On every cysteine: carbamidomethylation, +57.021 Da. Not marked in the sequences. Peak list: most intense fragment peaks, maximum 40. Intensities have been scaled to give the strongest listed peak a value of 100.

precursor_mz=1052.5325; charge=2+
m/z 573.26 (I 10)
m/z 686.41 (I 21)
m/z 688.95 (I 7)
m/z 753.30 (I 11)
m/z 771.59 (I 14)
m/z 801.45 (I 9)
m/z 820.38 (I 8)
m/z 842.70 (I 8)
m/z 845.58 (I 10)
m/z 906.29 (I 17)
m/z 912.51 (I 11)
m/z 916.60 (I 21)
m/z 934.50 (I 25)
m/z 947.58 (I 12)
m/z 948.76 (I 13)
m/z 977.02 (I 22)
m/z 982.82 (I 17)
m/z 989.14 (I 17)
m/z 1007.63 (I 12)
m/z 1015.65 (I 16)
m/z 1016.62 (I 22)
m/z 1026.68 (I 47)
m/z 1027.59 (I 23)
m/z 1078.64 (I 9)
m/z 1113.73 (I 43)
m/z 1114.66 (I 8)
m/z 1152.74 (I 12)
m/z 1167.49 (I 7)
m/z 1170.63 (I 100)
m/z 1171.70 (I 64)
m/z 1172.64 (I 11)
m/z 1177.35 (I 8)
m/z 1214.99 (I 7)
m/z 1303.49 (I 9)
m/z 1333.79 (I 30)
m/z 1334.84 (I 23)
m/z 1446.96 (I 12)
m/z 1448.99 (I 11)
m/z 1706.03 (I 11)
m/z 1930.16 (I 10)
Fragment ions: 573.26 [y5], 686.41 [y6 +I], 801.45 [y7 +D], 1026.68 [y9 +PQ], 1113.73 [y10 +S], 1170.63 [y11 +G], 1333.79 [y12 +Y], 1446.96 [y13 +L], 771.59 [b8], 934.50 [b9 +Y], 1078.64 [b11 +GS], 1303.49 [b13 +PQ], 1930.16 [b19], 912.51 [y8-NH3], 1152.74 [y11-H2O], 753.30 [b8-H2O], 916.60 [b9-H2O], 1027.59 [y9 13C], 1114.66 [y10 13C], 1171.70 [y11 13C], 1334.84 [y12 13C]
Best hit: AGSAIEELYGSPQDIEGVIR (confidence 99%)
Modified residues: none
Calculated monoisotopic mass: 2103.0484 Da
Precursor error: +1.0 ppm
Intensity explained: 69%
Cleavages seen: 9 of 19

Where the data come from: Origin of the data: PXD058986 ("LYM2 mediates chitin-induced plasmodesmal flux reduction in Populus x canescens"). The sample was sourced from Populus tremula x Populus alba. Sample details: strain: INRA 717-1B4; material: leaf; extract: chitin bead affinity pull-down, SDS-PAGE gel slice in-gel tryptic digest. Digestion: trypsin. MS used: LTQ Orbitrap Velos. Fragments were measured at unit resolution, so match them within 0.5 m/z.